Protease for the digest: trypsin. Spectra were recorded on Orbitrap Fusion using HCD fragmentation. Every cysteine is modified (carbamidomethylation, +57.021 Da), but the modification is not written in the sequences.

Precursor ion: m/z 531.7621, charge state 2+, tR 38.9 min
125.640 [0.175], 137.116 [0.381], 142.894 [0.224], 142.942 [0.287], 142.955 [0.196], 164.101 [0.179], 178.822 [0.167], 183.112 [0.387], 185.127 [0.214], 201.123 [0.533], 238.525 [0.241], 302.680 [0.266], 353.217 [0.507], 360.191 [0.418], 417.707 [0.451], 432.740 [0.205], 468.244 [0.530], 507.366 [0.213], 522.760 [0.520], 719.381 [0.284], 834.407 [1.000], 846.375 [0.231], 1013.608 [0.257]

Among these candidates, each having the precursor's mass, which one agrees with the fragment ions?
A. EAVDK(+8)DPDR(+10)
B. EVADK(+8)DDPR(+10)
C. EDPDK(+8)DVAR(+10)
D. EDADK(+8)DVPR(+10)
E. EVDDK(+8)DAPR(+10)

E, i.e. EVDDK(+8)DAPR(+10). The counts of b and y ions that match are 1 for A, 3 for B, 1 for C, 1 for D and 8 for E.

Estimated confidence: firm
Ions assigned:
185.127	y1
353.217	y3
468.244	y4
302.680	y5(2+)
719.381	y6
360.191	y6(2+)
834.407	y7
417.707	y7(2+)
201.123	a2
522.760	precursor-H2O(2+)